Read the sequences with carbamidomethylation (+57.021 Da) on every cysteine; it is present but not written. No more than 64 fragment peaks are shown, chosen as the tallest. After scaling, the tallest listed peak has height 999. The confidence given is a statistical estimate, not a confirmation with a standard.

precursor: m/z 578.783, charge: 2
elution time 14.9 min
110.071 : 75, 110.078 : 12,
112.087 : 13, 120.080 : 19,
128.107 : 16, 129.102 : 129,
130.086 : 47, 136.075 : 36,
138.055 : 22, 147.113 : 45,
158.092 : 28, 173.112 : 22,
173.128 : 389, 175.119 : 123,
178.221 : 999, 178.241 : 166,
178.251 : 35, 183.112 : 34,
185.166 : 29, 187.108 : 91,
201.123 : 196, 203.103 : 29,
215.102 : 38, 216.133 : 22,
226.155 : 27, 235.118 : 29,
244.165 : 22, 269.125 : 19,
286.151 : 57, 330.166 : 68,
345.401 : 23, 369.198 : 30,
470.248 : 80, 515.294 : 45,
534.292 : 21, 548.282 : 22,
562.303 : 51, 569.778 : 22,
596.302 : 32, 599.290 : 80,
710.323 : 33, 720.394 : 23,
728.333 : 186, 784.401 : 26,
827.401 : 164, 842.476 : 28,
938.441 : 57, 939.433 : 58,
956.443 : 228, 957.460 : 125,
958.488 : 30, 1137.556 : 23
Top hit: SIEVEETGHR
Probability: 99%
Mods: none | Intensity explained: 43% | Bonds covered: 7 of 9 | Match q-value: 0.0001 | Observed mass: 1155.551 Da
Marked peaks: 175.119 [y(1)]; 369.198 [y(3)]; 470.248 [y(4)]; 599.290 [y(5)]; 728.333 [y(6)]; 827.401 [y(7)]; 956.443 [y(8)]; 201.123 [b(2)]; 330.166 [b(3)]; 158.092 [y(1)-NH3]; 710.323 [y(6)-H2O]; 938.441 [y(8)-H2O]; 183.112 [b(2)-H2O]; 173.128 [a(2)]; 569.778 [p-H2O^2]; 110.071 [imm H]; 112.087 [imm R-NH3]

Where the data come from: Taxon: Arabidopsis thaliana. The digestion used trypsin. The fragmentation method was HCD.